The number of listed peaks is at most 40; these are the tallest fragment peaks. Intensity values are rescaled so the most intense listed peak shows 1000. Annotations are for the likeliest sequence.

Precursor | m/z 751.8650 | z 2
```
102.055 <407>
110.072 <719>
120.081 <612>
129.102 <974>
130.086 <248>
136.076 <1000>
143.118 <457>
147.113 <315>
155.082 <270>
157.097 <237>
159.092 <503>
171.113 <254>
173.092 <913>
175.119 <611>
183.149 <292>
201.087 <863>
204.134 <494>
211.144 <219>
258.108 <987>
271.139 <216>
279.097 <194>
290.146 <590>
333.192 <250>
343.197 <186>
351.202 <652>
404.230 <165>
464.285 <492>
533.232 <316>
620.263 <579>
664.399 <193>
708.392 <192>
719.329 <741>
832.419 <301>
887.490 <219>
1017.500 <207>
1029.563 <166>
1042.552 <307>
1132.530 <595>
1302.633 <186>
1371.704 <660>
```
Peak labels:
102.055: immonium E
120.081: immonium F
129.102: y1-H2O
130.086: y1-NH3
136.076: immonium Y
143.118: internal GL-CO
147.113: y1
171.113: internal GL
173.092: a2
201.087: b2
204.134: y2
258.108: b3
333.192: y3-H2O
351.202: y3
464.285: y4
664.399: y6
1017.500: y9
1132.530: y10
1302.633: y12
Peptide call: AEGLDCSYTVLFGK [99%]
Mods: none | Formula: C67H103N15O22S | Error: +2.1 ppm | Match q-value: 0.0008 | Species: Homo sapiens

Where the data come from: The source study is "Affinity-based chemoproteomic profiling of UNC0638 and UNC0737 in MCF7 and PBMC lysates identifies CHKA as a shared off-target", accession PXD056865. The specimen is from Homo sapiens. Affinity-based chemoproteomics was used to find protein targets of the G9a/GLP inhibitor UNC0638 and its inactive control UNC0737. A biotinylated UNC0638 analogue on streptavidin beads enriched binders from MCF7 or PBMC lysates pre-incubated with DMSO, UNC0638 or UNC0737 as competitors. The sample: strain: MCF7; material: whole cell lysate; extract: affinity pull-down on immobilised UNC0965 (biotinylated UNC0638). Peptides were produced with trypsin as the protease. The peptides were measured on Q Exactive. The peak lists were processed by MaxQuant, which moves fragments of known charge to their 1+ m/z.